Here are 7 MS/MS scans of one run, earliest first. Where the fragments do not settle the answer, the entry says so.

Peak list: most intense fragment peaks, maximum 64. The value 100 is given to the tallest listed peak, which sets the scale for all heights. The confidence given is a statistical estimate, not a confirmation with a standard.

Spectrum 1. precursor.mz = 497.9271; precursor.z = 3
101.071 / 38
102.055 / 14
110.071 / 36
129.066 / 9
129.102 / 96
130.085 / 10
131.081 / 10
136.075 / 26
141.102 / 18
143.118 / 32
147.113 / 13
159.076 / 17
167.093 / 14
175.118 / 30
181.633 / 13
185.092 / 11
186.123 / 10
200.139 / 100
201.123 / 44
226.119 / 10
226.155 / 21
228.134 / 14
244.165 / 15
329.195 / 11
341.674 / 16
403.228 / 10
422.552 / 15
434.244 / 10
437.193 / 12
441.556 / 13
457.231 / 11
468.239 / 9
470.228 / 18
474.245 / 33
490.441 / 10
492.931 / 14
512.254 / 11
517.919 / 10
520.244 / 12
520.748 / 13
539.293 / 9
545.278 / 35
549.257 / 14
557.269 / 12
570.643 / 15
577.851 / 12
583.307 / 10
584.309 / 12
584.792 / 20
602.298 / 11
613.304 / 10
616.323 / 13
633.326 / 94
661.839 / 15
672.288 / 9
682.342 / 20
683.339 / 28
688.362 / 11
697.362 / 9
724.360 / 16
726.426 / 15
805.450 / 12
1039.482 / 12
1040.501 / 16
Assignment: (cam)-AVPKEDIHAGGGGAR
Assignment confidence: 0.80
Could also be: another sequence or form, probability 0.20
Observed mass: 1490.759 Da
Fragment assignments:
101.071 / 38 "a1"
102.055 / 14 "imm. E"
110.071 / 36 "imm. H"
129.066 / 9 "b1"
129.102 / 96 "unknown"
130.085 / 10 "unknown"
131.081 / 10 "unknown"
136.075 / 26 "unknown"
141.102 / 18 "unknown"
143.118 / 32 "unknown"
147.113 / 13 "unknown"
159.076 / 17 "unknown"
167.093 / 14 "unknown"
175.118 / 30 "y1"
181.633 / 13 "unknown"
185.092 / 11 "unknown"
186.123 / 10 "unknown"
200.139 / 100 "a2"
201.123 / 44 "unknown"
226.119 / 10 "unknown"
226.155 / 21 "unknown"
228.134 / 14 "b2"
244.165 / 15 "unknown"
329.195 / 11 "unknown"
341.674 / 16 "y8^2"
403.228 / 10 "unknown"
422.552 / 15 "unknown"
434.244 / 10 "unknown"
437.193 / 12 "unknown"
441.556 / 13 "unknown"
457.231 / 11 "unknown"
468.239 / 9 "unknown"
470.228 / 18 "unknown"
474.245 / 33 "y6"
490.441 / 10 "unknown"
492.931 / 14 "unknown"
512.254 / 11 "unknown"
517.919 / 10 "unknown"
520.244 / 12 "y11^2"
520.748 / 13 "y11^2 M+1"
539.293 / 9 "unknown"
545.278 / 35 "y7"
549.257 / 14 "unknown"
557.269 / 12 "unknown"
570.643 / 15 "unknown"
577.851 / 12 "unknown"
583.307 / 10 "PKEDI internal"
584.309 / 12 "unknown"
584.792 / 20 "unknown"
602.298 / 11 "unknown"
613.304 / 10 "unknown"
616.323 / 13 "unknown"
633.326 / 94 "unknown"
661.839 / 15 "unknown"
672.288 / 9 "unknown"
682.342 / 20 "y8"
683.339 / 28 "unknown"
688.362 / 11 "unknown"
697.362 / 9 "b6"
724.360 / 16 "unknown"
726.426 / 15 "unknown"
805.450 / 12 "unknown"
1039.482 / 12 "y11"
1040.501 / 16 "unknown"

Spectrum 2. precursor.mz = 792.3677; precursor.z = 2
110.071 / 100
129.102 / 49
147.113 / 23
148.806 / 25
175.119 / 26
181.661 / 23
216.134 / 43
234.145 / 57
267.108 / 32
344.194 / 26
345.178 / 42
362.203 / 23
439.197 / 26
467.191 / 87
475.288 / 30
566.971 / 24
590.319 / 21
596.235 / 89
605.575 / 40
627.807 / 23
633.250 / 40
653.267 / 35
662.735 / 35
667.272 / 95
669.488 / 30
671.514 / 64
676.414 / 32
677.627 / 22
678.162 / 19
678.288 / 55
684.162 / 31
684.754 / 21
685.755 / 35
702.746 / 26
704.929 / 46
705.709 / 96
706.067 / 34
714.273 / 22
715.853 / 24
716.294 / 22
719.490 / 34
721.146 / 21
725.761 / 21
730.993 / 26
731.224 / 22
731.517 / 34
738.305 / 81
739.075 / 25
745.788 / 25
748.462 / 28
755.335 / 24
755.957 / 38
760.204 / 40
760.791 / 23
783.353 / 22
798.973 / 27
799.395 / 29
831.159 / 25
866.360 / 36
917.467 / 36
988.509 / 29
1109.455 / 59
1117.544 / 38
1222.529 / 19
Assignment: (fo)-TAEHEAAQQDLQSK
Assignment confidence: 0.75
Could also be: T(fo)AEHEAAQQDLQSK, probability 0.10; another sequence or form, probability 0.15
These differ only in where the modification sits.
Observed mass: 1582.721 Da
Fragment assignments, assuming the first:
110.071 / 100 "imm. H"
129.102 / 49 "y1-18"
147.113 / 23 "y1"
148.806 / 25 "unknown"
175.119 / 26 "unknown"
181.661 / 23 "unknown"
216.134 / 43 "y2-18"
234.145 / 57 "y2"
267.108 / 32 "EH internal"
344.194 / 26 "y3-18"
345.178 / 42 "y3-17"
362.203 / 23 "y3"
439.197 / 26 "a4"
467.191 / 87 "b4"
475.288 / 30 "y4"
566.971 / 24 "unknown"
590.319 / 21 "y5"
596.235 / 89 "b5"
605.575 / 40 "unknown"
627.807 / 23 "y11^2"
633.250 / 40 "unknown"
653.267 / 35 "unknown"
662.735 / 35 "unknown"
667.272 / 95 "b6"
669.488 / 30 "unknown"
671.514 / 64 "unknown"
676.414 / 32 "unknown"
677.627 / 22 "unknown"
678.162 / 19 "unknown"
678.288 / 55 "unknown"
684.162 / 31 "unknown"
684.754 / 21 "unknown"
685.755 / 35 "unknown"
702.746 / 26 "unknown"
704.929 / 46 "unknown"
705.709 / 96 "unknown"
706.067 / 34 "unknown"
714.273 / 22 "unknown"
715.853 / 24 "unknown"
716.294 / 22 "unknown"
719.490 / 34 "unknown"
721.146 / 21 "unknown"
725.761 / 21 "unknown"
730.993 / 26 "unknown"
731.224 / 22 "unknown"
731.517 / 34 "unknown"
738.305 / 81 "b7"
739.075 / 25 "unknown"
745.788 / 25 "unknown"
748.462 / 28 "unknown"
755.335 / 24 "unknown"
755.957 / 38 "unknown"
760.204 / 40 "unknown"
760.791 / 23 "unknown"
783.353 / 22 "prec-18^2"
798.973 / 27 "unknown"
799.395 / 29 "unknown"
831.159 / 25 "unknown"
866.360 / 36 "b8"
917.467 / 36 "y8"
988.509 / 29 "y9"
1109.455 / 59 "b10"
1117.544 / 38 "y10"
1222.529 / 19 "b11"

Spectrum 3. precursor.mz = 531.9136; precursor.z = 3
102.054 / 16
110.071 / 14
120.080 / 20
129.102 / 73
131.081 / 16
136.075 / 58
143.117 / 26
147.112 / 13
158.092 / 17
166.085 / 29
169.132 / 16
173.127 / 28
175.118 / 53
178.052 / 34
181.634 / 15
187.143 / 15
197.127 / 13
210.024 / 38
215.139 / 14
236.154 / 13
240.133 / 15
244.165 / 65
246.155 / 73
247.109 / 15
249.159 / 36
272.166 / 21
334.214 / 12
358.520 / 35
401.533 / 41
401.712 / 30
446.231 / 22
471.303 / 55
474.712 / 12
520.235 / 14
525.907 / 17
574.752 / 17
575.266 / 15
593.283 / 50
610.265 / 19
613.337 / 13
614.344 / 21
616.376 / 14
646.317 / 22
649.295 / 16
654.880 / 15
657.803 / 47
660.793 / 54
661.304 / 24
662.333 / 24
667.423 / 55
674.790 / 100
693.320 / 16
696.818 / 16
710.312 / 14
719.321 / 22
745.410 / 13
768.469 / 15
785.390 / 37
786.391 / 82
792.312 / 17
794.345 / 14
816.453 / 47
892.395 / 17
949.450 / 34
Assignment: (fo)-YAEERDRAEAEAR
Assignment confidence: 0.80
Could also be: another sequence or form, probability 0.20
Observed mass: 1592.719 Da
Fragment assignments:
102.054 / 16 "imm. E"
110.071 / 14 "unknown"
120.080 / 20 "unknown"
129.102 / 73 "unknown"
131.081 / 16 "unknown"
136.075 / 58 "imm. Y"
143.117 / 26 "unknown"
147.112 / 13 "unknown"
158.092 / 17 "y1-17"
166.085 / 29 "unknown"
169.132 / 16 "unknown"
173.127 / 28 "unknown"
175.118 / 53 "y1"
178.052 / 34 "unknown"
181.634 / 15 "unknown"
187.143 / 15 "unknown"
197.127 / 13 "unknown"
210.024 / 38 "unknown"
215.139 / 14 "unknown"
236.154 / 13 "unknown"
240.133 / 15 "unknown"
244.165 / 65 "unknown"
246.155 / 73 "y2"
247.109 / 15 "unknown"
249.159 / 36 "unknown"
272.166 / 21 "unknown"
334.214 / 12 "unknown"
358.520 / 35 "unknown"
401.533 / 41 "y10^3"
401.712 / 30 "y7^2"
446.231 / 22 "y4"
471.303 / 55 "unknown"
474.712 / 12 "b7^2"
520.235 / 14 "unknown"
525.907 / 17 "prec-18^3"
574.752 / 17 "b9^2"
575.266 / 15 "unknown"
593.283 / 50 "y10-17^2"
610.265 / 19 "b10^2"
613.337 / 13 "unknown"
614.344 / 21 "unknown"
616.376 / 14 "unknown"
646.317 / 22 "y6"
649.295 / 16 "unknown"
654.880 / 15 "unknown"
657.803 / 47 "y11-17^2"
660.793 / 54 "unknown"
661.304 / 24 "unknown"
662.333 / 24 "unknown"
667.423 / 55 "unknown"
674.790 / 100 "b11^2"
693.320 / 16 "y12-17^2"
696.818 / 16 "unknown"
710.312 / 14 "b12^2"
719.321 / 22 "unknown"
745.410 / 13 "unknown"
768.469 / 15 "unknown"
785.390 / 37 "y7-17"
786.391 / 82 "unknown"
792.312 / 17 "b6"
794.345 / 14 "unknown"
816.453 / 47 "unknown"
892.395 / 17 "unknown"
949.450 / 34 "unknown"

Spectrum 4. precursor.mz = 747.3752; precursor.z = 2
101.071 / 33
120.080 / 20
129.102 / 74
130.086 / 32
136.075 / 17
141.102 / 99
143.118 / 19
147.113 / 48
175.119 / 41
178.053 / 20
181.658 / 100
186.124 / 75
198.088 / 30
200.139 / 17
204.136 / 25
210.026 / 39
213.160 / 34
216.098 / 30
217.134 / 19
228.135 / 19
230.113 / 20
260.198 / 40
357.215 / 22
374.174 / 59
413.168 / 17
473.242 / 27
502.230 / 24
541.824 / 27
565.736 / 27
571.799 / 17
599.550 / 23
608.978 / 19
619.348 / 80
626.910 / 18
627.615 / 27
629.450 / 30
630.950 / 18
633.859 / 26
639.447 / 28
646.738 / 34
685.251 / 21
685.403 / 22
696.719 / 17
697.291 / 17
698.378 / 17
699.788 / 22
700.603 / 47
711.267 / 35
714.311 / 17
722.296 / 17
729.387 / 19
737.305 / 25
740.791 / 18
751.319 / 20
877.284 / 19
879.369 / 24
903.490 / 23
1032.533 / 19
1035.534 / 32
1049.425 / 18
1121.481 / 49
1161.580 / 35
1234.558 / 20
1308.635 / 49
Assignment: K(cam)FEEC(cam)QQNIIK
Assignment confidence: 0.85
Could also be: (cam)-KFEEC(cam)QQNIIK, probability 0.05
These differ only in where the modification sits.
Modifications: carbamidomethylation on K1 and carbamidomethylation on C5 | Observed mass: 1492.736 Da | Order taken from the database: Q7-N8
Fragment assignments, assuming the first:
101.071 / 33 "imm. Q"
120.080 / 20 "imm. F"
129.102 / 74 "y1-18"
130.086 / 32 "y1-17"
136.075 / 17 "unknown"
141.102 / 99 "unknown"
143.118 / 19 "unknown"
147.113 / 48 "y1"
175.119 / 41 "unknown"
178.053 / 20 "unknown"
181.658 / 100 "unknown"
186.124 / 75 "unknown"
198.088 / 30 "unknown"
200.139 / 17 "unknown"
204.136 / 25 "unknown"
210.026 / 39 "unknown"
213.160 / 34 "unknown"
216.098 / 30 "unknown"
217.134 / 19 "unknown"
228.135 / 19 "unknown"
230.113 / 20 "unknown"
260.198 / 40 "y2"
357.215 / 22 "unknown"
374.174 / 59 "unknown"
413.168 / 17 "unknown"
473.242 / 27 "unknown"
502.230 / 24 "unknown"
541.824 / 27 "unknown"
565.736 / 27 "unknown"
571.799 / 17 "unknown"
599.550 / 23 "unknown"
608.978 / 19 "unknown"
619.348 / 80 "unknown"
626.910 / 18 "unknown"
627.615 / 27 "unknown"
629.450 / 30 "unknown"
630.950 / 18 "unknown"
633.859 / 26 "unknown"
639.447 / 28 "unknown"
646.738 / 34 "unknown"
685.251 / 21 "unknown"
685.403 / 22 "unknown"
696.719 / 17 "unknown"
697.291 / 17 "unknown"
698.378 / 17 "unknown"
699.788 / 22 "unknown"
700.603 / 47 "unknown"
711.267 / 35 "unknown"
714.311 / 17 "unknown"
722.296 / 17 "unknown"
729.387 / 19 "unknown"
737.305 / 25 "unknown"
740.791 / 18 "unknown"
751.319 / 20 "b5"
877.284 / 19 "unknown"
879.369 / 24 "b6"
903.490 / 23 "y7"
1032.533 / 19 "y8"
1035.534 / 32 "unknown"
1049.425 / 18 "unknown"
1121.481 / 49 "b8"
1161.580 / 35 "y9"
1234.558 / 20 "b9"
1308.635 / 49 "y10"

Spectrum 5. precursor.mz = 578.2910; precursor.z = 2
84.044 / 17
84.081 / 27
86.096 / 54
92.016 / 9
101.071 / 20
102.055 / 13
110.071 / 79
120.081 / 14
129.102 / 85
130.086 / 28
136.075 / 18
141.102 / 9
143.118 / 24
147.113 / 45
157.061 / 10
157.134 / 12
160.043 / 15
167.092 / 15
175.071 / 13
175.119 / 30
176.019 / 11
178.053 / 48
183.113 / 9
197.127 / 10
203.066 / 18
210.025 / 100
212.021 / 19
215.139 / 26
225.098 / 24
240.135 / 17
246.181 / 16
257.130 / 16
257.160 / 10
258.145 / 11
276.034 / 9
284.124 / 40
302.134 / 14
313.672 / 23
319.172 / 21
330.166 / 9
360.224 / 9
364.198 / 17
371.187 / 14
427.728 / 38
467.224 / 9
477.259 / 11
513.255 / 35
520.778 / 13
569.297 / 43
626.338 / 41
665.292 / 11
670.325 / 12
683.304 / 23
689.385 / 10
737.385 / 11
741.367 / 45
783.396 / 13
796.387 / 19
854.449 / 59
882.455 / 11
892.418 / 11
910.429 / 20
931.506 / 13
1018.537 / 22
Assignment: DSVLDIH(cam)GSR
Assignment confidence: 0.75
Could also be: another sequence or form, probability 0.25
Observed mass: 1154.567 Da
Fragment assignments:
84.044 / 17 "unknown"
84.081 / 27 "unknown"
86.096 / 54 "imm. L/I"
92.016 / 9 "unknown"
101.071 / 20 "unknown"
102.055 / 13 "unknown"
110.071 / 79 "imm. H"
120.081 / 14 "unknown"
129.102 / 85 "unknown"
130.086 / 28 "unknown"
136.075 / 18 "unknown"
141.102 / 9 "unknown"
143.118 / 24 "unknown"
147.113 / 45 "unknown"
157.061 / 10 "unknown"
157.134 / 12 "unknown"
160.043 / 15 "unknown"
167.092 / 15 "unknown"
175.071 / 13 "a2"
175.119 / 30 "y1"
176.019 / 11 "unknown"
178.053 / 48 "unknown"
183.113 / 9 "unknown"
197.127 / 10 "unknown"
203.066 / 18 "b2"
210.025 / 100 "unknown"
212.021 / 19 "unknown"
215.139 / 26 "unknown"
225.098 / 24 "unknown"
240.135 / 17 "unknown"
246.181 / 16 "unknown"
257.130 / 16 "unknown"
257.160 / 10 "unknown"
258.145 / 11 "unknown"
276.034 / 9 "unknown"
284.124 / 40 "b3-18"
302.134 / 14 "b3"
313.672 / 23 "y5^2"
319.172 / 21 "y3"
330.166 / 9 "unknown"
360.224 / 9 "unknown"
364.198 / 17 "unknown"
371.187 / 14 "y6^2"
427.728 / 38 "y7^2"
467.224 / 9 "unknown"
477.259 / 11 "y8^2"
513.255 / 35 "y4"
520.778 / 13 "y9^2"
569.297 / 43 "unknown"
626.338 / 41 "y5"
665.292 / 11 "unknown"
670.325 / 12 "unknown"
683.304 / 23 "unknown"
689.385 / 10 "unknown"
737.385 / 11 "unknown"
741.367 / 45 "y6"
783.396 / 13 "unknown"
796.387 / 19 "unknown"
854.449 / 59 "y7"
882.455 / 11 "unknown"
892.418 / 11 "unknown"
910.429 / 20 "unknown"
931.506 / 13 "unknown"
1018.537 / 22 "unknown"

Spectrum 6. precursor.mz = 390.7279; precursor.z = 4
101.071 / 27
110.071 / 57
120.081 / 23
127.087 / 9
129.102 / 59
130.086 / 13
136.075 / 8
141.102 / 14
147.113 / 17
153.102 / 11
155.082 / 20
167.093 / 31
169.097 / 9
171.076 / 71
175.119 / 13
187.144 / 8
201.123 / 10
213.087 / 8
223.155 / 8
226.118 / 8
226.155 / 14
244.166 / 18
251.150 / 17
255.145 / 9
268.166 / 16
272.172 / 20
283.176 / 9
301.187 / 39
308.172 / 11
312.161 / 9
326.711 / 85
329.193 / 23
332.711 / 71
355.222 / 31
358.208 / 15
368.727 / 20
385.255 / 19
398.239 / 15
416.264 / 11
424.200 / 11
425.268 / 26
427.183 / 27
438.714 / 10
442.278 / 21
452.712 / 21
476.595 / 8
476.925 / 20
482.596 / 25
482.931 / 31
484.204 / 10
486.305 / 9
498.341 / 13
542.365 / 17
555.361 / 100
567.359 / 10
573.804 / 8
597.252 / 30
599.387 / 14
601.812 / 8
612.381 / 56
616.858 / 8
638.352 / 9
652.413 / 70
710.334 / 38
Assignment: VDLKGPHVDLK(cam)GPK
Assignment confidence: 0.25
Could also be: VDLKGPH(cam)VDLKGPK, probability 0.05; another sequence or form, probability 0.70
These differ only in where the modification sits.
Observed mass: 1558.882 Da
Fragment assignments, assuming the first:
101.071 / 27 "unknown"
110.071 / 57 "imm. H"
120.081 / 23 "unknown"
127.087 / 9 "unknown"
129.102 / 59 "y1-18"
130.086 / 13 "y1-17"
136.075 / 8 "unknown"
141.102 / 14 "unknown"
147.113 / 17 "y1"
153.102 / 11 "unknown"
155.082 / 20 "unknown"
167.093 / 31 "unknown"
169.097 / 9 "unknown"
171.076 / 71 "unknown"
175.119 / 13 "unknown"
187.144 / 8 "unknown"
201.123 / 10 "unknown"
213.087 / 8 "unknown"
223.155 / 8 "unknown"
226.118 / 8 "unknown"
226.155 / 14 "y2-18"
244.166 / 18 "y2"
251.150 / 17 "unknown"
255.145 / 9 "unknown"
268.166 / 16 "unknown"
272.172 / 20 "unknown"
283.176 / 9 "y3-18"
301.187 / 39 "y3"
308.172 / 11 "unknown"
312.161 / 9 "unknown"
326.711 / 85 "unknown"
329.193 / 23 "unknown"
332.711 / 71 "unknown"
355.222 / 31 "unknown"
358.208 / 15 "unknown"
368.727 / 20 "unknown"
385.255 / 19 "unknown"
398.239 / 15 "y7-18^2"
416.264 / 11 "unknown"
424.200 / 11 "unknown"
425.268 / 26 "unknown"
427.183 / 27 "unknown"
438.714 / 10 "unknown"
442.278 / 21 "unknown"
452.712 / 21 "unknown"
476.595 / 8 "unknown"
476.925 / 20 "unknown"
482.596 / 25 "unknown"
482.931 / 31 "unknown"
484.204 / 10 "unknown"
486.305 / 9 "y4"
498.341 / 13 "unknown"
542.365 / 17 "unknown"
555.361 / 100 "unknown"
567.359 / 10 "unknown"
573.804 / 8 "unknown"
597.252 / 30 "unknown"
599.387 / 14 "y5"
601.812 / 8 "unknown"
612.381 / 56 "unknown"
616.858 / 8 "y11^2"
638.352 / 9 "unknown"
652.413 / 70 "unknown"
710.334 / 38 "unknown"

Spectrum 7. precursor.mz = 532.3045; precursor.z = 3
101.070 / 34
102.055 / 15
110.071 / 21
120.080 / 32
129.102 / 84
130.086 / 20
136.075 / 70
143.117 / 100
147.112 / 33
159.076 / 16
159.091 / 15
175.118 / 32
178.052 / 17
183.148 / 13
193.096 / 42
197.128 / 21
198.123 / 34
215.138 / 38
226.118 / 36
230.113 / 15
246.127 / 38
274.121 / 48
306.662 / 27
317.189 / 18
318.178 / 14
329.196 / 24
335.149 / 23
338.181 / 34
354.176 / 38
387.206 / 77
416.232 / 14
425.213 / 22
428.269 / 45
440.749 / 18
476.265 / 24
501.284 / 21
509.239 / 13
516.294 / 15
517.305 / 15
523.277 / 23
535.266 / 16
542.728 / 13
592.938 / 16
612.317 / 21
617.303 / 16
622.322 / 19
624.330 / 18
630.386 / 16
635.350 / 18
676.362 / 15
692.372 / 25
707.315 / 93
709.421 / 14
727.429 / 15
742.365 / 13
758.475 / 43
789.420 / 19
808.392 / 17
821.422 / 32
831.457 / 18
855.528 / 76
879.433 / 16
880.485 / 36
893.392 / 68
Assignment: (carb)-MVIPQQPPLTATKK
Assignment confidence: 0.35
Could also be: another sequence or form, probability 0.65
Observed mass: 1593.892 Da
Fragment assignments:
101.070 / 34 "imm. Q"
102.055 / 15 "unknown"
110.071 / 21 "unknown"
120.080 / 32 "unknown"
129.102 / 84 "y1-18"
130.086 / 20 "y1-17"
136.075 / 70 "unknown"
143.117 / 100 "unknown"
147.112 / 33 "y1"
159.076 / 16 "unknown"
159.091 / 15 "unknown"
175.118 / 32 "unknown"
178.052 / 17 "unknown"
183.148 / 13 "unknown"
193.096 / 42 "unknown"
197.128 / 21 "unknown"
198.123 / 34 "unknown"
215.138 / 38 "unknown"
226.118 / 36 "unknown"
230.113 / 15 "unknown"
246.127 / 38 "a2"
274.121 / 48 "b2"
306.662 / 27 "unknown"
317.189 / 18 "unknown"
318.178 / 14 "unknown"
329.196 / 24 "unknown"
335.149 / 23 "unknown"
338.181 / 34 "unknown"
354.176 / 38 "PQQ internal"
387.206 / 77 "b3"
416.232 / 14 "unknown"
425.213 / 22 "unknown"
428.269 / 45 "y8^2"
440.749 / 18 "unknown"
476.265 / 24 "unknown"
501.284 / 21 "unknown"
509.239 / 13 "unknown"
516.294 / 15 "unknown"
517.305 / 15 "unknown"
523.277 / 23 "unknown"
535.266 / 16 "unknown"
542.728 / 13 "unknown"
592.938 / 16 "unknown"
612.317 / 21 "b5"
617.303 / 16 "unknown"
622.322 / 19 "unknown"
624.330 / 18 "unknown"
630.386 / 16 "unknown"
635.350 / 18 "unknown"
676.362 / 15 "unknown"
692.372 / 25 "unknown"
707.315 / 93 "unknown"
709.421 / 14 "unknown"
727.429 / 15 "unknown"
742.365 / 13 "unknown"
758.475 / 43 "y7"
789.420 / 19 "unknown"
808.392 / 17 "unknown"
821.422 / 32 "unknown"
831.457 / 18 "unknown"
855.528 / 76 "y8"
879.433 / 16 "unknown"
880.485 / 36 "unknown"
893.392 / 68 "unknown"

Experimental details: organism=Mus musculus. The sample: material: keratinocytes; genotype: Cre-inducible TurboID-MAP3K1 transgenic. Peptides were produced with trypsin as the protease. Spectra were recorded on Orbitrap Eclipse using HCD fragmentation.